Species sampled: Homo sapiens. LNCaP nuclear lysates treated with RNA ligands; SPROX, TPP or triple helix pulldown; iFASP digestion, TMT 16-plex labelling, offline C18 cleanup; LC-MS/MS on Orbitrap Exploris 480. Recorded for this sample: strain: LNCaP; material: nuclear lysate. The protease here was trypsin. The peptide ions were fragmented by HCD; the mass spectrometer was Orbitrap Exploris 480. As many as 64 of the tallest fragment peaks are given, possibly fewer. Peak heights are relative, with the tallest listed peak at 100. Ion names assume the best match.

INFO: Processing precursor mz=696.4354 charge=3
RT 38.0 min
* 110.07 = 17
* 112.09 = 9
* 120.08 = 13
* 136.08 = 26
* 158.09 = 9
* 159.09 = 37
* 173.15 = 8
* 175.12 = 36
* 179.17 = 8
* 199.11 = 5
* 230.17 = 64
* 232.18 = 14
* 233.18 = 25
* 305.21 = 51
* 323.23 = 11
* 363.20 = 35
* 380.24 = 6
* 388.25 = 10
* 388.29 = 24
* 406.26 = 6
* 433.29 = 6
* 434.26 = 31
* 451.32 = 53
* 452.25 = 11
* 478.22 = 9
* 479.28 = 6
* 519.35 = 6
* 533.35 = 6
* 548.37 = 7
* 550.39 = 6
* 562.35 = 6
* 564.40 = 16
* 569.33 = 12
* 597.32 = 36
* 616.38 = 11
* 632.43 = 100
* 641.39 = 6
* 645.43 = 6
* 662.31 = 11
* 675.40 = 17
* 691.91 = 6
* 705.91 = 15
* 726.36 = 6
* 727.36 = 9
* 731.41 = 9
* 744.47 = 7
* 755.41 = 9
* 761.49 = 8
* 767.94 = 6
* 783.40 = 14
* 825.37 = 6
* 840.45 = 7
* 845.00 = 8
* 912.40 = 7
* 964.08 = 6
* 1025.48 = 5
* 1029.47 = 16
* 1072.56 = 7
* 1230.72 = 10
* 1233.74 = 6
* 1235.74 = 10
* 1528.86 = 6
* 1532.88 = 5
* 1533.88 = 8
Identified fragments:
451.32 → y1 +K[+304.2071]
564.40 → y2 +I
433.29 → b3++ +[+304.2071]-K[+304.2071]GA
533.35 → b5++ +IS
641.39 → b7++ +SE
705.91 → b8++ +E
305.21 → intact tag
Match: [+304.2071]-K[+304.2071]GAISSEEIIK[+304.2071]
Certainty: probable, 90%
Modifications: a TMTpro tag on the N-terminus, a TMTpro tag on K1 and a TMTpro tag on K11
Monoisotopic mass: 2086.2819 Da
Explained intensity: 16%
Taxon: Homo sapiens
Observed mass: 2086.284 Da
Stretches of unproven order: K1-A3, I4-S5, S6-E7